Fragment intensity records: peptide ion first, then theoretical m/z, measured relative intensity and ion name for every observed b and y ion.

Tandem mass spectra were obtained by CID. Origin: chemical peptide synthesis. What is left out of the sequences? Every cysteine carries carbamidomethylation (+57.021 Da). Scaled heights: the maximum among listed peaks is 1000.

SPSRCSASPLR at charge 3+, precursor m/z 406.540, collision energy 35
175.1190[24] = y1
185.0921[122] = b2
193.1315[73] = y3^2+
236.6475[122] = y4^2+
288.2030[73] = y2
294.6316[73] = b5^2+
315.6821[73] = y6^2+
338.1476[171] = b6^2+
373.6661[683] = b7^2+
385.2558[683] = y3
417.1822[244] = b8^2+
428.2252[24] = b4
465.7085[73] = b9^2+
472.2878[659] = y4
473.7480[171] = y8^2+
517.2640[1000] = y9^2+
522.2505[49] = b10^2+
543.3250[171] = y5
565.7904[146] = y10^2+
630.3569[49] = y6
746.3250[49] = b7
833.3571[24] = b8

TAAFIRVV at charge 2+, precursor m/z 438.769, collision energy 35
173.0921[420] = b2
217.1547[40] = y2
244.1292[240] = b3
317.2078[20] = y5^2+
330.6950[30] = b6^2+
352.7263[130] = y6^2+
373.2558[220] = y3
380.2292[240] = b7^2+
388.2449[20] = y7^2+
391.1976[250] = b4
486.3398[590] = y4
504.2816[90] = b5
633.4083[480] = y5
660.3828[100] = b6
704.4454[1000] = y6
759.4512[120] = b7
775.4825[10] = y7

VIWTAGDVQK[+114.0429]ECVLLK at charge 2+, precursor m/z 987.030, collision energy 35
373.2809[130] = y3
399.2391[40] = b3
472.3493[70] = y4
500.2867[60] = b4
566.3132[20] = y8^2+
571.3239[40] = b5
615.8474[30] = y9^2+
628.3453[50] = b6
632.3800[190] = y5
671.3435[20] = b11^2+
673.3608[20] = y10^2+
701.8716[80] = y11^2+
737.3901[110] = y12^2+
743.3723[140] = b7
751.3588[70] = b12^2+
761.4226[200] = y6
787.9140[250] = y13^2+
800.8931[20] = b13^2+
842.4407[130] = b8
857.4351[70] = b14^2+
880.9536[1000] = y14^2+
913.9771[120] = b15^2+
937.4957[180] = y15^2+
970.4993[330] = b9
1003.5605[190] = y7
1131.6190[230] = y8
1212.6372[130] = b10
1230.6875[210] = y9
1341.6797[120] = b11
1345.7144[180] = y10
1402.7358[470] = y11
1473.7729[220] = y12
1501.7104[20] = b12
1574.8207[60] = y13
1600.7788[60] = b13
1713.8629[70] = b14
1760.9000[10] = y14
1826.9469[30] = b15

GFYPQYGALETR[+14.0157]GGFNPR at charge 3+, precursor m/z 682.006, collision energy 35
368.1605[60] = b3
459.7488[20] = y8^2+
524.2701[20] = y9^2+
580.8122[20] = y10^2+
616.3307[20] = y11^2+
644.8415[30] = y12^2+
726.3731[20] = y13^2+
756.3351[20] = b6
790.4024[20] = y14^2+
838.9288[1000] = y15^2+
920.4604[150] = y16^2+

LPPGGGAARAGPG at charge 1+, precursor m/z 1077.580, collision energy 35
365.2183[10] = b4
457.2518[30] = y5
528.2889[10] = y6
550.2984[110] = b7
599.3260[20] = y7
621.3355[140] = b8
656.3475[40] = y8
713.3689[70] = y9
770.3904[290] = y10
777.4366[300] = b9
848.4737[90] = b10
867.4431[1000] = y11
905.4952[160] = b11
964.4959[90] = y12
1002.5479[120] = b12

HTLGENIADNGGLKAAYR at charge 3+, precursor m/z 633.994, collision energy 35
205.1133[10] = y3^2+
239.1139[180] = b2
269.6346[30] = b5^2+
304.6794[20] = y5^2+
326.6561[30] = b6^2+
338.1823[360] = y2
352.1979[60] = b3
389.7321[60] = y7^2+
409.2194[450] = y3
418.7167[190] = b8^2+
475.2643[350] = y9^2+
476.2302[40] = b9^2+
480.2565[1000] = y4
532.7778[740] = y10^2+
533.2516[160] = b10^2+
538.2620[170] = b5
561.7623[60] = b11^2+
568.2964[160] = y11^2+
590.2731[840] = b12^2+
608.3515[180] = y5
624.8384[630] = y12^2+
652.3049[60] = b6
681.8599[150] = y13^2+
710.8626[120] = b14^2+
721.4355[10] = y6
746.3812[70] = y14^2+
765.3890[120] = b7
774.8919[370] = y15^2+
778.4570[90] = y7
781.8997[120] = b16^2+
831.4339[720] = y16^2+
835.4785[310] = y8
836.4261[250] = b8
863.4314[170] = b17^2+
881.9578[400] = y17^2+
949.5214[180] = y9
951.4531[180] = b9
1064.5483[50] = y10
1065.4960[170] = b10
1179.5389[120] = b12
1292.6229[10] = b13

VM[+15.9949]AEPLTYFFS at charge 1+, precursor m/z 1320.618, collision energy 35
447.1908[40] = b4
657.3276[140] = b6
664.2977[10] = y5
758.3753[130] = b7
874.4345[720] = y7
921.4387[590] = b8
1003.4771[60] = y8
1068.5071[620] = b9
1074.5143[70] = y9
1215.5754[1000] = b10

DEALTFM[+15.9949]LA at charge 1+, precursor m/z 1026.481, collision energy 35
350.1744[21] = y3
429.1980[10] = b4
497.2428[113] = y4
530.2457[21] = b5
598.2905[134] = y5
677.3141[124] = b6
711.3746[134] = y6
782.4117[155] = y7
824.3495[371] = b7
911.4543[21] = y8
937.4335[1000] = b8

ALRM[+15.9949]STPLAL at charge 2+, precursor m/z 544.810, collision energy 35
185.1284[10] = b2
203.1390[80] = y2
341.2296[10] = b3
387.2024[40] = b7^2+
413.2758[510] = y4
443.7444[220] = b8^2+
452.7497[10] = y8^2+
479.2629[1000] = b9^2+
488.2650[40] = b4
509.2917[20] = y9^2+
514.3235[50] = y5
575.2970[30] = b5
676.3447[550] = b6
748.3909[10] = y7
773.3975[20] = b7
886.4815[300] = b8
904.4921[30] = y8
957.5186[50] = b9

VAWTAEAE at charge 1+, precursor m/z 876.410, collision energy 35
357.1921[10] = b3
419.1772[20] = y4
458.2398[60] = b4
520.2249[90] = y5
529.2769[170] = b5
658.3195[590] = b6
706.3043[200] = y6
729.3566[1000] = b7

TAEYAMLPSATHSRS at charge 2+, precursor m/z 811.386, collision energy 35
302.1347[10] = b3
349.1830[10] = y3
421.7094[10] = y8^2+
465.1980[20] = b4
486.2419[40] = y4
536.2351[30] = b5
579.2902[10] = y11^2+
587.2896[50] = y5
658.3267[20] = y6
660.8219[60] = y12^2+
667.2756[80] = b6
725.3432[50] = y13^2+
745.3588[40] = y7
758.8643[60] = b14^2+
780.3597[120] = b7
842.4115[1000] = y8
955.4955[230] = y9
1086.5360[170] = y10
1157.5731[80] = y11
1273.5881[20] = b12
1320.6365[20] = y12